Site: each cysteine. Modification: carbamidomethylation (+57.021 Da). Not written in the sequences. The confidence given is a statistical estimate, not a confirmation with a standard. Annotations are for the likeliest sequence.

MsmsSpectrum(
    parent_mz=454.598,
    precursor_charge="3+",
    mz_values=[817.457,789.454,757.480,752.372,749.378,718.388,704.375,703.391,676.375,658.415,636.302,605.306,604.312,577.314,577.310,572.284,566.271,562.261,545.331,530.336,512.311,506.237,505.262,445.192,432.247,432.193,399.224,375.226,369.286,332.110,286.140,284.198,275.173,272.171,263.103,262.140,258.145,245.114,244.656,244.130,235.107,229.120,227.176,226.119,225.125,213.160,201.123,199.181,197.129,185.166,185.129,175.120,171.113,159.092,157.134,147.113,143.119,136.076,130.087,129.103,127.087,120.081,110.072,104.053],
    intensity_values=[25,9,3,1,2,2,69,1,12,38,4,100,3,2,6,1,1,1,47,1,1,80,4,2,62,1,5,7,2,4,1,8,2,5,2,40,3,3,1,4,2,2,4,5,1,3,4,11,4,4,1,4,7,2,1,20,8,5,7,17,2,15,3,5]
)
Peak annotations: 147.113 y1 +K; 262.140 y2 +D; 375.226 y3 +I; 432.247 y4 +G; 545.331 y5 +L; 658.415 y6 +L; 757.480 y7 +V; 506.237 b4; 605.306 b5 +V; 704.375 b6 +V; 817.457 b7 +L; 129.103 y1-H2O; 130.087 y1-NH3; 244.130 y2-H2O; 245.114 y2-NH3; 577.310 a5; 676.375 a6; 143.119 int LG-CO; 171.113 int LG; 185.166 int VL-CO; 199.181 int LL-CO; 201.123 int ID-CO; 213.160 int VL; 227.176 int LL; 229.120 int ID; 235.107 int FD-CO; 263.103 int FD; 284.198 int LLG; 286.140 int GID; 399.224 int LGID; 120.081 imm F
Ranking:
1. SRFDVVLLGIDK (0.99)
Formula: C62H104N16O18
Bonds covered: 8 of 11
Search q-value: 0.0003
Precursor neutral mass: 1360.772 Da

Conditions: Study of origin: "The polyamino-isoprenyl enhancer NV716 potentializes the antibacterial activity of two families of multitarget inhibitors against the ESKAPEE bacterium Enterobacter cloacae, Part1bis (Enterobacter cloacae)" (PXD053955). The biological material was derived from Enterobacter cloacae. The sample: strain: ATCC 23355; material: cell lysate; extract: streptavidin enrichment of click-labelled proteins. The protein sample was treated with trypsin for digestion. The experiment used Q Exactive Plus as its mass spectrometer. Peaks come from MaxQuant's processed lists, in which most multiply charged fragments are given as 1+.